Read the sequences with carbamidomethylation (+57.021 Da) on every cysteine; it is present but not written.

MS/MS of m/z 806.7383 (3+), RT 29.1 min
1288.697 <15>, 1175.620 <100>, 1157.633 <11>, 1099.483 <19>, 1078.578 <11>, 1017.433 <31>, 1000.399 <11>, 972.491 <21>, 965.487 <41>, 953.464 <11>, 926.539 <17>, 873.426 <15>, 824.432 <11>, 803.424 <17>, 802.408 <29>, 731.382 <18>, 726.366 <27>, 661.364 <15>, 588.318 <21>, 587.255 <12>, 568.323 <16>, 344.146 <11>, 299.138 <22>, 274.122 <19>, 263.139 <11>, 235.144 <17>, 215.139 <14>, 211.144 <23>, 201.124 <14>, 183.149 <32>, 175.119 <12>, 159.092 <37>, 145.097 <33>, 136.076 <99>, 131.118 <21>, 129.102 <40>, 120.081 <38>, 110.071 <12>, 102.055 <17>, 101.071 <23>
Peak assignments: y6 = 568.323, y7 = 731.382, y8 = 802.408, y9 = 965.487, y10 = 1078.578, y11 = 1175.620, y11++ = 588.318, y12 = 1288.697, b2 = 274.122, b5 = 587.255, b9 = 1017.433, y1-H2O = 129.102, b9-NH3 = 1000.399, internal LP-CO = 183.149, internal SL = 201.124, internal LP = 211.144, internal LDD = 344.146, immonium Q = 101.071, immonium H = 110.071, immonium Y = 136.076
Proposed peptides:
1. LCQNASLDDILPIYAYGHAVGK - 0.90
Molecular formula: C108H168N28O33S
Precursor mass error: -4.9 ppm
Cleavages seen: 10 of 21
Stretches of unproven order: L1-C2, Q3-A5, S6-D9, G17-K22

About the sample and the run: Digestion protease: trypsin. Data were collected on Orbitrap Exploris 480.